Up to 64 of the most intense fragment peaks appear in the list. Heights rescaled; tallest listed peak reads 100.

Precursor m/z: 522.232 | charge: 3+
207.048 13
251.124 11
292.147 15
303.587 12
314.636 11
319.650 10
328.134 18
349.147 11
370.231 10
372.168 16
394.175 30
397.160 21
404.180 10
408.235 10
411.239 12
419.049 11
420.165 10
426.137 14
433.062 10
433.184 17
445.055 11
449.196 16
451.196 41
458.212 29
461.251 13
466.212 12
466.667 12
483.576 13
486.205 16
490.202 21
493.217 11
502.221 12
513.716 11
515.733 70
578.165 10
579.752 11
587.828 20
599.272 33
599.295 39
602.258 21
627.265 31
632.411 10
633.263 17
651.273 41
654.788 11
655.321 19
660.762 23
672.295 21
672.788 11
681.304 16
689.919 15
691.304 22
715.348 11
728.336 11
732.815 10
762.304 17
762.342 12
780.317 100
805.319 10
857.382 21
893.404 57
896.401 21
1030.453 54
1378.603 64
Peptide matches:
- WANYHLEEAGC[Carbamidomethyl]SK, near certain, 99%
Molecular formula: C68H97N19O22S | Calculated monoisotopic mass: 1563.6776 Da | Bond coverage: 8 of 12 | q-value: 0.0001 | Observed mass: 1563.674 Da | Order not shown by the fragments: A2-N3, E8-A9, C11-K13
Fragment matches:
207.048 13 ?
251.124 11 ?
292.147 15 ?
303.587 12 ?
314.636 11 ?
319.650 10 ?
328.134 18 b5-NH3^2
349.147 11 ?
370.231 10 ?
372.168 16 b3
394.175 30 y3
397.160 21 ?
404.180 10 ?
408.235 10 ?
411.239 12 ?
419.049 11 ?
420.165 10 ?
426.137 14 ?
433.062 10 ?
433.184 17 y4-H2O
445.055 11 ?
449.196 16 b7-NH3^2
451.196 41 y4
458.212 29 ?
461.251 13 ?
466.212 12 ?
466.667 12 ?
483.576 13 ?
486.205 16 int. ANYH
490.202 21 ?
493.217 11 ?
502.221 12 ?
513.716 11 b8-NH3^2
515.733 70 y9^2
578.165 10 ?
579.752 11 ?
587.828 20 ?
599.272 33 ?
599.295 39 ?
602.258 21 ?
627.265 31 ?
632.411 10 ?
633.263 17 y6-H2O
651.273 41 y6
654.788 11 ?
655.321 19 ?
660.762 23 ?
672.295 21 b5
672.788 11 ?
681.304 16 ?
689.919 15 ?
691.304 22 ?
715.348 11 ?
728.336 11 ?
732.815 10 ?
762.304 17 y7-H2O
762.342 12 ?
780.317 100 y7
805.319 10 ?
857.382 21 ?
893.404 57 y8
896.401 21 b7-H2O
1030.453 54 y9
1378.603 64 y12

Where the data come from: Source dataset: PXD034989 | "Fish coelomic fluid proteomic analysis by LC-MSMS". Enzyme used for proteolysis: trypsin. Instrument | timsTOF Pro.